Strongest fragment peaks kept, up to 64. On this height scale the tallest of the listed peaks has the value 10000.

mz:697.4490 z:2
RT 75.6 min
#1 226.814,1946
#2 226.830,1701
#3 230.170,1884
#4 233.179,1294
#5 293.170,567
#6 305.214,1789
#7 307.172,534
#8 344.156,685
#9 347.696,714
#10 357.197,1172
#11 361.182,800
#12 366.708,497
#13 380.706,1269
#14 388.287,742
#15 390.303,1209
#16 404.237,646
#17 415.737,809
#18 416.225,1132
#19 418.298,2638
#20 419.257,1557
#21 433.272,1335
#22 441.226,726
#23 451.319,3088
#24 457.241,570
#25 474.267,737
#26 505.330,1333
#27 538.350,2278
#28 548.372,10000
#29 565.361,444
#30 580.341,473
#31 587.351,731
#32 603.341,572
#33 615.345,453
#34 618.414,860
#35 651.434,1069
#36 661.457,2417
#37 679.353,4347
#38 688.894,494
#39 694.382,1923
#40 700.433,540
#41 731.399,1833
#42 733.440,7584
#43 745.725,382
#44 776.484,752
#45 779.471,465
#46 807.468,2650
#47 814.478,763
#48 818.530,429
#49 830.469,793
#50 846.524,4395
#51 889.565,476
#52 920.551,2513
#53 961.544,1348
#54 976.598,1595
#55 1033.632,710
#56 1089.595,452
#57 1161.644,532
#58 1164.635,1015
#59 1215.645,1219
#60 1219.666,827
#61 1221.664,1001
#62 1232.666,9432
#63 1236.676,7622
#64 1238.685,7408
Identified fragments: 451.319 = y1, 548.372 = y2, 661.457 = y3, 776.484 = y4, 889.565 = y5, 976.598 = y6, 418.298 = b1, 505.330 = b2, 618.414 = b3, 733.440 = b4, 846.524 = b5, 390.303 = a1, 818.530 = a5, 305.214 = tag ion
Interpretation: [+304.2071]-ISLDIPK[+304.2071] (99%)
Molecular formula: C52[13C]14H114N10[15N]4O17; Precursor mass error: -0.2 ppm; Bonds covered: 6 of 6; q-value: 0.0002; Protein match: histidine kinase (Bd0584, Q6MQ95); Location: 518-524; Precursor neutral mass: 1392.883 Da; Order not shown by the fragments: none
Apparently also in the isolation window: [+304.2071]-QFNLLIGER, charge 2, m/z 697.41; its peaks: 361.182 = y3, 474.267 = y4, 580.341 = b2, 587.351 = y5, 694.382 = b3, 700.433 = y6, 807.468 = b4, 814.478 = y7, 920.551 = b5, 961.544 = y8, 1033.632 = b6

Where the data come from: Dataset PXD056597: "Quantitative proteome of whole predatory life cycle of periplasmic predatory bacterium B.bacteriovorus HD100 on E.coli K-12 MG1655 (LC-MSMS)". Source organism: Bdellovibrio bacteriovorus HD100. Experimental condition: strain: HD100 and K-12 MG1655; material: cell pellet; genotype: wild type; medium: Ca/HEPES buffer. Protease: trypsin. The measurements were made on Orbitrap Fusion Lumos.